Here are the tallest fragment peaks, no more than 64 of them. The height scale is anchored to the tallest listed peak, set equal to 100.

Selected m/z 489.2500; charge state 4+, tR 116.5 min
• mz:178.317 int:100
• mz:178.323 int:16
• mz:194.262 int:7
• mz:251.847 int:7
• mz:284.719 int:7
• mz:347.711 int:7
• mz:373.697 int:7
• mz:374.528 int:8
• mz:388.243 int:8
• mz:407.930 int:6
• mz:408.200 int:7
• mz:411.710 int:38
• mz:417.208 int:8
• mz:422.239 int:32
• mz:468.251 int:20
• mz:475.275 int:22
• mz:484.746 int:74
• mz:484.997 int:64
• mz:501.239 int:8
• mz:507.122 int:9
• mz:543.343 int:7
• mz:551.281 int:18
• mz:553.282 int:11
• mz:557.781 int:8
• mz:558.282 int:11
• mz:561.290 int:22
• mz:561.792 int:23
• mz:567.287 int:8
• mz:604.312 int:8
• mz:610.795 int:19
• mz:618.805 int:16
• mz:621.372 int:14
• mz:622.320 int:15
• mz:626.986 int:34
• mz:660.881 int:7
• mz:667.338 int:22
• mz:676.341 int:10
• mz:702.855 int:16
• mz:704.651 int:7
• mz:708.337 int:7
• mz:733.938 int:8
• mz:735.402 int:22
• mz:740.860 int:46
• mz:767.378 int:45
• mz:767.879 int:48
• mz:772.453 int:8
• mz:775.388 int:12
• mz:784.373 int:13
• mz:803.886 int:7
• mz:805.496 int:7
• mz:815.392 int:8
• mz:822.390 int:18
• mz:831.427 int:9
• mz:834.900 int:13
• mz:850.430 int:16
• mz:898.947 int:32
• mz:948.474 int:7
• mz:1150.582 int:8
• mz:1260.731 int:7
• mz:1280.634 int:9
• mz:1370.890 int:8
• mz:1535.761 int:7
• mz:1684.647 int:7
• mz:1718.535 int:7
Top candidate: EFKEALDWLMAESTKR 0.99
Mods: none
Chemical formula: C87H136N22O27S
Monoisotopic mass: 1952.9666 Da
Intensity explained: 69%
Backbone bonds with an ion: 14 of 15
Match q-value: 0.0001
Precursor neutral mass: 1952.971 Da
What each peak is: 411.710 = y7^2, 468.251 = y8^2 +L, 561.290 = y9^2 +W, 374.528 = y9^3, 618.805 = y10^2 +D, 775.388 = y13^2 +EAL, 388.243 = z3 +TKR, 475.275 = z4 +S, 604.312 = z5 +E, 553.282 = z9^2, 610.795 = z10^2 +D, 667.338 = z11^2 +L, 702.855 = z12^2 +A, 767.378 = z13^2 +E, 831.427 = z14^2 +K, 417.208 = b7^2, 422.239 = c3 +EFK, 551.281 = c4 +E, 622.320 = c5 +A, 735.402 = c6 +L, 850.430 = c7 +D, 1280.634 = c10 +WLM, 676.341 = c11^2 +A, 740.860 = c12^2 +E, 784.373 = c13^2 +S, 834.900 = c14^2 +T, 898.947 = c15^2 +K, 815.392 = b7-H2O, 408.200 = b7-H2O^2, 501.239 = b8-H2O^2, 557.781 = b9-H2O^2, 484.746 = prec-H2O^4, 484.997 = prec-NH3^4, 558.282 = b9-H2O^2 13C, 561.792 = y9^2 13C, 767.879 = z13^2 13C

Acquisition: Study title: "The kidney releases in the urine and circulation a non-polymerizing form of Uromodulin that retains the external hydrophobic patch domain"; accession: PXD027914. Protein digestion was performed with trypsin. Method used for fragmentation: EThcD.